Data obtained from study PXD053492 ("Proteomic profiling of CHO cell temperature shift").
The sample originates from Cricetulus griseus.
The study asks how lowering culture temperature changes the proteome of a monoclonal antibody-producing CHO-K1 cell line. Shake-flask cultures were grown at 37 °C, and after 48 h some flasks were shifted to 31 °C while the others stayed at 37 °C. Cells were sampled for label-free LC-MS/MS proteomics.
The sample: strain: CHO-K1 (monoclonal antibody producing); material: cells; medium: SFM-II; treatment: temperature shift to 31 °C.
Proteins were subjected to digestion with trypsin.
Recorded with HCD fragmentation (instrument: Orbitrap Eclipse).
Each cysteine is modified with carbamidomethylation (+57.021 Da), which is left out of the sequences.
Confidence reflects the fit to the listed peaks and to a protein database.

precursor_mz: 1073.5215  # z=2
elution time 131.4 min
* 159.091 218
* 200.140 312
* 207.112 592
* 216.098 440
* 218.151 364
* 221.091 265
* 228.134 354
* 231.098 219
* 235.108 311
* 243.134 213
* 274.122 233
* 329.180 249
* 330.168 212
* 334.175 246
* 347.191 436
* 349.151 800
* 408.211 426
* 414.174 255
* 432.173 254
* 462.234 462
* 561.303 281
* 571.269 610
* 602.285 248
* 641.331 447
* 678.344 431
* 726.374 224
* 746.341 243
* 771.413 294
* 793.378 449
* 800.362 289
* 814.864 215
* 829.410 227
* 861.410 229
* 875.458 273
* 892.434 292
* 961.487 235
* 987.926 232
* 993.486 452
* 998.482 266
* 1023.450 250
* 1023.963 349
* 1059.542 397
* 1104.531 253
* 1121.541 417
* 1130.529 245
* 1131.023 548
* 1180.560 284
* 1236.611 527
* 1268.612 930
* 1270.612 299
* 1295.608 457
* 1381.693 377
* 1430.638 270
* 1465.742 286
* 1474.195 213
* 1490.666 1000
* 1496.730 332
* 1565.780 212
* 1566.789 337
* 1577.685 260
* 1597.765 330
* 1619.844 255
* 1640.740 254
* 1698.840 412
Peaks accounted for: y2 +AK at 218.151; y3 +E at 347.191; y5 +LW(diox) at 678.344; y6 +D at 793.378; y7 +V at 892.434; y8 +T at 993.486; y9 +Q at 1121.541; y10 +F at 1268.612; y11 +I at 1381.693; y12 +D at 1496.730; y13 +T at 1597.765; y14 +T at 1698.840; b2 +YG at 221.091; b3 +I at 334.175; y2-H2O at 200.140; y3-H2O at 329.180; y3-NH3 at 330.168; y9-NH3 at 1104.531; int NTTD at 432.173; imm W at 159.091
Ranked matches:
#1 YGINTTDIFQTVDLW(diox)EAK, 0.90
Calculated monoisotopic mass: 2145.0266 Da
Precursor mass error: +0.9 ppm
Intensity explained: 32%
Bonds covered: 14 of 17
Neutral mass: 2145.028 Da